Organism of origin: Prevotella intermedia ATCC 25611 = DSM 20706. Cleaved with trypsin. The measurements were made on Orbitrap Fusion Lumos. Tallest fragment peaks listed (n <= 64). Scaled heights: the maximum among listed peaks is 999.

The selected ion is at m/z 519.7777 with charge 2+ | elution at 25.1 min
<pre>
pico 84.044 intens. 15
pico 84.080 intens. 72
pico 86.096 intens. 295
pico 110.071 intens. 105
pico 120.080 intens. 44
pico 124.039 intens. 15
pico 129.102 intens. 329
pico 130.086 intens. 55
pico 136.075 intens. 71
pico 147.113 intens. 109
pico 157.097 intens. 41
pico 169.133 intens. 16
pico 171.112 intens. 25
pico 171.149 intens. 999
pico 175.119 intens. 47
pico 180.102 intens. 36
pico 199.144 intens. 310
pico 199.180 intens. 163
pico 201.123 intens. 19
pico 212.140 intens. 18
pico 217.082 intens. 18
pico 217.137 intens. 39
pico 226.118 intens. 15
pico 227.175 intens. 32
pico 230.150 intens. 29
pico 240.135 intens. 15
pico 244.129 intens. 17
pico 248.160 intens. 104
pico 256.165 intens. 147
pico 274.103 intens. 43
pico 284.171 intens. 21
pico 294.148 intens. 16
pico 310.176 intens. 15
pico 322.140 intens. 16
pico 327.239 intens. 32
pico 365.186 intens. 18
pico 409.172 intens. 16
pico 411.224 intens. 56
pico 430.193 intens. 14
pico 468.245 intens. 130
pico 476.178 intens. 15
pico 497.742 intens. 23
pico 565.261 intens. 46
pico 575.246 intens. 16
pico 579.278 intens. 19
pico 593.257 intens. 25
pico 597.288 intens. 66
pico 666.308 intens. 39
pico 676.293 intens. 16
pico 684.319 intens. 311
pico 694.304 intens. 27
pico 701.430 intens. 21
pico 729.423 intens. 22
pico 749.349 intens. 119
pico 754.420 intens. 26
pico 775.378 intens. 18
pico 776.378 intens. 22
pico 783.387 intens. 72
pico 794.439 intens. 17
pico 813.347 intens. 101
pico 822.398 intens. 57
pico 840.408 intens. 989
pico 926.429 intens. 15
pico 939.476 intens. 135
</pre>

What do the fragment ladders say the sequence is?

For precursor m/z 519.7777 and charge 2+: neutral mass 1037.541 Da.

y-ion ladder, read starting at the C-terminus, from H2O plus a proton (19.018):
y1 147.113: +128.095 = K
y2 248.160: +101.047 = T
y3 411.224: +163.064 = Y
y4 468.245: +57.021 = G
y5 597.288: +129.043 = E
y6 684.319: +87.031 = S
y7 783.387: +99.068 = V
y8 840.408: +57.021 = G
y9 939.476: +99.068 = V
Mass difference, last y ion to MH+: 99.07 = V

Start at 1.007 (a proton) and follow the b series from the N-terminus:
b2 199.144: +198.137 = a mass that would fit V + V
b3 256.165: +57.021 = G

The peptide comes out as VVGVSEGYTK, calculated mass 1037.539 Da.

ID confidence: 99%
Peak annotations: 84.044: imm(E-H2O), 84.080: imm(K-NH3), 129.102: y1-H2O+, 130.086: y1-NH3+, 136.075: imm(Y), 147.113: y1+, 157.097: internal VG, 171.149: a2+, 199.144: b2+, 217.082: internal SE, 226.118: internal GVS-H2O, 230.150: y2-H2O+, 244.129: internal GVS, 248.160: y2+, 256.165: b3+, 274.103: internal SEG, 322.140: internal GYT, 411.224: y3+, 468.245: y4+, 579.278: y5-H2O+, 597.288: y5+, 666.308: y6-H2O+, 684.319: y6+, 783.387: y7+, 822.398: y8-H2O+, 840.408: y8+, 939.476: y9+